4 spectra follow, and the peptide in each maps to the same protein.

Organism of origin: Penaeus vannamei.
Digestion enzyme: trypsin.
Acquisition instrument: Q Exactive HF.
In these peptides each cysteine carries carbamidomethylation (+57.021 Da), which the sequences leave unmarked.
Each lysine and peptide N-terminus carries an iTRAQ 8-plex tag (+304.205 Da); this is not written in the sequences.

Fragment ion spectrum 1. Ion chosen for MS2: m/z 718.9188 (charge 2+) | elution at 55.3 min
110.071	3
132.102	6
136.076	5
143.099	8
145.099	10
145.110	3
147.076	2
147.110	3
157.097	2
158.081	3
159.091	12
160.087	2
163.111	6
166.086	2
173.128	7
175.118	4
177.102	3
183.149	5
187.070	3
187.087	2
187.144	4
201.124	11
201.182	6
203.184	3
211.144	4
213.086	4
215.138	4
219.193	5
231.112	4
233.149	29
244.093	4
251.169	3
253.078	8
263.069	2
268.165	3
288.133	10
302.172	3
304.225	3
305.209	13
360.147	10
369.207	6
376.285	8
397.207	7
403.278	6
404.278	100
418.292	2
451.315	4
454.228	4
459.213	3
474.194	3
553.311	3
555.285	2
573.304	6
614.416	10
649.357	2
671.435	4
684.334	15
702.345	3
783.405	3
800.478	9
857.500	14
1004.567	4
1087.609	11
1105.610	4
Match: VPIGEGFTVTL (prob. 99%)
Fragment matches: 132.10 = y1, 173.13 = int(TV-CO), 183.15 = int(PI-CO), 187.07 = int(GE), 201.12 = int(TV), 211.14 = int(PI), 215.14 = y2-H2O, 233.15 = y2, 244.09 = int(GEG), 268.17 = int(PIG), 302.17 = int(TVT), 305.21 = intact tag, 376.29 = a1, 397.21 = int(PIGE), 404.28 = b1, 454.23 = int(PIGEG), 614.42 = b3, 671.44 = b4, 800.48 = b5, 857.50 = b6, 1004.57 = b7, 1087.61 = b8-H2O, 1105.61 = b8

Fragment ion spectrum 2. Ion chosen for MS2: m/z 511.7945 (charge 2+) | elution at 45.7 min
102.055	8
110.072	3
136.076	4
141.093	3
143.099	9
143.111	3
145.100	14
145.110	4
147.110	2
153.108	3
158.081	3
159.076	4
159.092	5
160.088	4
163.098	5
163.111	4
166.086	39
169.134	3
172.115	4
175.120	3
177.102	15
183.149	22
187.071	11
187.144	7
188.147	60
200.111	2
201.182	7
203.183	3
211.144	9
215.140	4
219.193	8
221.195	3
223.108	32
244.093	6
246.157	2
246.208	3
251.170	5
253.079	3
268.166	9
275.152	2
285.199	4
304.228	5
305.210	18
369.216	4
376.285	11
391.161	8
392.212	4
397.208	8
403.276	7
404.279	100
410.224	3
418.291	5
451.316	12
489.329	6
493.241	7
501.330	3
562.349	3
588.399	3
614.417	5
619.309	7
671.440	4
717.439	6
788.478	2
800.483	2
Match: VPIGEGF (prob. 98%)
Fragment matches: 102.06 = immonium E, 166.09 = y1, 223.11 = y2, 244.09 = int(GEG), 268.17 = int(PIG), 376.29 = a1, 391.16 = y4-H2O, 397.21 = int(PIGE), 404.28 = b1, 501.33 = b2, 614.42 = b3, 619.31 = y6, 671.44 = b4, 800.48 = b5

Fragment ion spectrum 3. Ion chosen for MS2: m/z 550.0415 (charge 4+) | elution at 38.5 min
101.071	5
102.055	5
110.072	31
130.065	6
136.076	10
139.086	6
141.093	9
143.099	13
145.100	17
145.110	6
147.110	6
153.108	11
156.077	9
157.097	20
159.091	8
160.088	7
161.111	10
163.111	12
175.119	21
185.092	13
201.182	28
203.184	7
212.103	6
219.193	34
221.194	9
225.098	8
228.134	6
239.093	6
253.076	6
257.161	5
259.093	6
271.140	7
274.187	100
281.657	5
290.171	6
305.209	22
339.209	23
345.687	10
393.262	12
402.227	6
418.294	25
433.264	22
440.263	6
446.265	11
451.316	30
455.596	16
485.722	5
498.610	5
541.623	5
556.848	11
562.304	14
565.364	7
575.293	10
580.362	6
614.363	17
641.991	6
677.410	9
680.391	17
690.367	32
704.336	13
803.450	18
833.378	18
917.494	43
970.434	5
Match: LFDKN(deam)HEEWDVR (prob. 98%)
Fragment matches: 102.06 = immonium E, 110.07 = immonium H, 159.09 = immonium W, 175.12 = y1, 257.16 = y2-NH3, 274.19 = y2, 418.29 = b1, 455.60 = b6+++, 485.72 = y7++, 498.61 = b7+++, 541.62 = b8+++, 556.85 = b4++, 565.36 = b2, 575.29 = y4, 614.36 = b5++, 641.99 = b10+++, 680.39 = b3, 704.34 = y5, 833.38 = y6, 970.43 = y7

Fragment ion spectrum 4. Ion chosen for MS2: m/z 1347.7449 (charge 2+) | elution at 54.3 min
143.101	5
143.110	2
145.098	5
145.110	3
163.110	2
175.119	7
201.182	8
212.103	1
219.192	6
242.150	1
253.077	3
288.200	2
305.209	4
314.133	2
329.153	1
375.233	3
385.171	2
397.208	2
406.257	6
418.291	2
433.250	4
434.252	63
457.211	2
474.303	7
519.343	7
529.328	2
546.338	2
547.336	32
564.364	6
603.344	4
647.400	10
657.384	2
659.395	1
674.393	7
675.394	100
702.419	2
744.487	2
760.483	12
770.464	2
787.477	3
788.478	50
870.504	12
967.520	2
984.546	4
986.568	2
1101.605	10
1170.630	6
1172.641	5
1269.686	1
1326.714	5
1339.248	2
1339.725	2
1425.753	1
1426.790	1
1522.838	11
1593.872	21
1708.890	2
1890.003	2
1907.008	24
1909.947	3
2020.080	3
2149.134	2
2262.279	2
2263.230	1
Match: EIQIPTDAPVGVWNPAVEVSLR (prob. 99%)
Fragment matches: 175.12 = y1, 212.10 = int(NP), 242.15 = int(IQ), 288.20 = y2, 305.21 = intact tag, 314.13 = int(PTD), 375.23 = y3, 385.17 = int(PTDA), 397.21 = int(PAVE), 406.26 = a1, 434.25 = b1, 474.30 = y4, 519.34 = a2, 529.33 = b2-H2O, 547.34 = b2, 603.34 = y5, 647.40 = a3, 657.38 = b3-H2O, 675.39 = b3, 702.42 = y6, 760.48 = a4, 770.46 = b4-H2O, 788.48 = b4, 870.50 = y8, 967.52 = y9-NH3, 984.55 = y9, 986.57 = b6, 1101.61 = b7, 1170.63 = y10, 1172.64 = b8, 1269.69 = b9, 1326.71 = y12, 1522.84 = y14, 1593.87 = y15, 1708.89 = y16, 1907.01 = y18, 2020.08 = y19

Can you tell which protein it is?
protein-glutamine gamma-glutamyltransferase (B6CGM1).

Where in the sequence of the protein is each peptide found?
LFDKNHEEWDVR (136-147), EIQIPTDAPVGVWNPAVEVSLR (159-180), VPIGEGF (562-568), VPIGEGFTVTL (562-572).

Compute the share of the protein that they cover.
45 out of 764 residues (6%).